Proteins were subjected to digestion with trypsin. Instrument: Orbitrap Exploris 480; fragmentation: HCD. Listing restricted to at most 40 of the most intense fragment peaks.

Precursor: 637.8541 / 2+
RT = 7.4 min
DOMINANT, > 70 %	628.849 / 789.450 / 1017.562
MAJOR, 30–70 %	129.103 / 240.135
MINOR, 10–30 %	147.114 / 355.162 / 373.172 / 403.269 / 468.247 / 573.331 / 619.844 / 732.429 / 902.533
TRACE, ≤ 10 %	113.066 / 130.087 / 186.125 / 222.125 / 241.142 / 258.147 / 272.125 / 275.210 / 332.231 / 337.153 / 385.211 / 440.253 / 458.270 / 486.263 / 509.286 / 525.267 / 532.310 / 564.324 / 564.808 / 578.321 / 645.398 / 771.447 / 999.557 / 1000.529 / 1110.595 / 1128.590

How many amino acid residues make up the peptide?
12 residues long.

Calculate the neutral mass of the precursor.
1273.694 Da. Working: subtract the proton mass 1.00728 from the m/z, then multiply by 2.

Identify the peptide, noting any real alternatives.
EKDLGSLEAGKK
Match confidence: 0.99

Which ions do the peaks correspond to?
628.849 = prec-H2O²⁺; 1017.562 = y10; 789.450 = y8; 129.103 = y1-H2O; 240.135 = b2-H2O; 902.533 = y9; 373.172 = b3; 355.162 = b3-H2O; 573.331 = y11²⁺; 403.269 = y4; 732.429 = y7; 147.114 = y1; 468.247 = b4-H2O; 486.263 = b4; 645.398 = y6; 332.231 = y3; 532.310 = y5; 186.125 = int GK; 258.147 = b2; 999.557 = y10-H2O; 564.808 = b11²⁺; 130.087 = y1-NH3; 275.210 = y2; 1128.590 = b11; 1000.529 = y10-NH3; 1110.595 = b11-H2O; 509.286 = y10²⁺; 525.267 = b5-H2O; 771.447 = y8-H2O; 564.324 = y11-H2O²⁺

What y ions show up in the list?
y1, y2, y3, y4, y5, y6, y7, y8, y9, y10 and y11.

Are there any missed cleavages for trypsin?
Missed after K2 and K11; count 2.

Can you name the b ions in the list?
b2, b3, b4 and b11.